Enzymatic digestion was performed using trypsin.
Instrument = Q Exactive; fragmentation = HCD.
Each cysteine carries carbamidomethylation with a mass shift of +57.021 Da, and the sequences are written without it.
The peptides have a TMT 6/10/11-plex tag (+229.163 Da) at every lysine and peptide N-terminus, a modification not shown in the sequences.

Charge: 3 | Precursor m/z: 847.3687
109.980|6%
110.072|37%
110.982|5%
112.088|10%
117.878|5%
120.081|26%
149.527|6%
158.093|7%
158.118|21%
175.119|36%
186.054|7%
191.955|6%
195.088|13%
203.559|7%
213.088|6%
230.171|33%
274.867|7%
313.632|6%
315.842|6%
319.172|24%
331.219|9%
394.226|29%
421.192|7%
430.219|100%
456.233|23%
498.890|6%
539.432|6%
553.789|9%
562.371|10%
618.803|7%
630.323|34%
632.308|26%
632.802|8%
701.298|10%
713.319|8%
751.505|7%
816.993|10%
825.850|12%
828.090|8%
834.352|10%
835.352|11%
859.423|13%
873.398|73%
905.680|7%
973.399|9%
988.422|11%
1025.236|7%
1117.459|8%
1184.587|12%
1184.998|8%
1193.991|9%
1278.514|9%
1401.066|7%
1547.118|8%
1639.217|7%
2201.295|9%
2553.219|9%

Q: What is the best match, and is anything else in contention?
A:
1. TCRPDQFECEDGSCIHGSR	0.99

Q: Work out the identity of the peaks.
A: y1 175.12, y3 319.17, y4 456.23, y8 873.40, y9 988.42, y10 1117.46, b1 331.22, b5 859.42, b5^2 430.22, b8^2 632.31, b11^2 834.35, y1-NH3 158.09, b3-NH3 630.32, b11-NH3^2 825.85, HG internal 195.09, PD internal 213.09, imm. H 110.07, imm. R-NH3 112.09, imm. F 120.08, intact tag 230.17

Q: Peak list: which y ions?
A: y1, y3, y4, y8, y9 and y10.